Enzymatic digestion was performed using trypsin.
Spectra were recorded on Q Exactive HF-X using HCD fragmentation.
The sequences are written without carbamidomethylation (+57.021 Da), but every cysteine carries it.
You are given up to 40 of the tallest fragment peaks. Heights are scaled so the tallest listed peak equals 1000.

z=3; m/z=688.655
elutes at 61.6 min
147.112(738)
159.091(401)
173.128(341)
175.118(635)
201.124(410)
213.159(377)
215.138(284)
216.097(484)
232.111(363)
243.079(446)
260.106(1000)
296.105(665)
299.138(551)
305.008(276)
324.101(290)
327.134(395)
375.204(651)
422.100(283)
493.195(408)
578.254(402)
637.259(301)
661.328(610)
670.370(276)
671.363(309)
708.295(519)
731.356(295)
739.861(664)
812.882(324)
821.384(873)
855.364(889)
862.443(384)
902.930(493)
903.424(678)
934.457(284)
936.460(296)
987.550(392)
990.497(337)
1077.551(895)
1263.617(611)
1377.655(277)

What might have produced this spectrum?
VCYYTNWSQYRPAPMK
Conf.: almost certain

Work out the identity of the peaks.
y1 147.112, Imm-W 159.091, a2 232.111, b2 260.106, y3 375.204, y12-17(2+) 731.356, y12(2+) 739.861, y13-17(2+) 812.882, y13(2+) 821.384, y14(2+) 902.930, y14(2+) M+1 903.424, y9 1077.551, y10 1263.617, y11 1377.655

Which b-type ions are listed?
b2.

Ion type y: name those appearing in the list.
y1, y3, y9, y10, y11, y12, y13 and y14.